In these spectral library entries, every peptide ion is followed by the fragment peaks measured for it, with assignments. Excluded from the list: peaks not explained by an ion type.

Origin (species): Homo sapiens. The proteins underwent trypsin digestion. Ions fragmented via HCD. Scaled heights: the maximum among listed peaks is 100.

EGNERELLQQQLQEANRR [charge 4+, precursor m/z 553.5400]
{175.119, 16} y1
{242.150, 5} internal-LQ
{349.149, 9} b6-H2O++
{387.203, 15} y6++
{443.745, 45} y7++
{499.266, 26} y4-NH3
{507.776, 43} y8++
{562.801, 13} y9-H2O++
{563.294, 32} y9-NH3++
{568.246, 20} b5-H2O
{571.805, 100} y9++
{594.662, 9} y14+++
{626.827, 14} y10-H2O++
{627.321, 75} y5-H2O
{635.832, 92} y10++
{675.696, 20} y16+++
{692.376, 32} y11++
{694.700, 20} y17+++
{697.290, 68} b6-H2O
{715.305, 10} b6
{810.372, 76} b7-H2O
{828.382, 10} b7
{923.460, 35} b8-H2O
{941.462, 9} b8
Estimated confidence: fairly high, 90%